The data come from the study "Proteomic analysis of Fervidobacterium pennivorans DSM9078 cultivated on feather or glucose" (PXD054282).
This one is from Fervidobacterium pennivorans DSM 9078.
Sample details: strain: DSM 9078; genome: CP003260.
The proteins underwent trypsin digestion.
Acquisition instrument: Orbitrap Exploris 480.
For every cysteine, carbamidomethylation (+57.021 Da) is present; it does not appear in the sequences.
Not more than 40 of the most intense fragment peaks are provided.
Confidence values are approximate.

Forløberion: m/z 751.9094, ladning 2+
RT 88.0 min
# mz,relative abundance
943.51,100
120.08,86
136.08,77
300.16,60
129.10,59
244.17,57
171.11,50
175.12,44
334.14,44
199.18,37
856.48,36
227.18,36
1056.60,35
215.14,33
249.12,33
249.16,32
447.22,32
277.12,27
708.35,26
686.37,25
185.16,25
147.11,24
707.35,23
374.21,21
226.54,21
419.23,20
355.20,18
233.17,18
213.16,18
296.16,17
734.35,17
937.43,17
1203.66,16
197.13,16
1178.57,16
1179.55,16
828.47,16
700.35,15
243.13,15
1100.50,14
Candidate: IGEFISGIAELEPK 0.99
Modifications: none; Molecular formula: C69H111N15O22; Calculated mass: 1501.8028 Da; Error: +1.0 ppm; Intensity explained: 60%; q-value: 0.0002; Taxon: Fervidobacterium pennivorans; Neutral mass: 1501.804 Da; Order not fixed by the main ion series: I1-G2, G7-I8, A9-E12
Matched peaks:
943.51: y9
120.08: imm. F
300.16: b3
129.10: y1-H2O
244.17: y2
171.11: b2
334.14: int GEF
856.48: y8
1056.60: y10
215.14: int EL-CO
249.12: int EF-CO
447.22: b4
277.12: int EF
686.37: y6
147.11: y1
419.23: a4
355.20: y3-H2O
1203.66: y11
243.13: int EL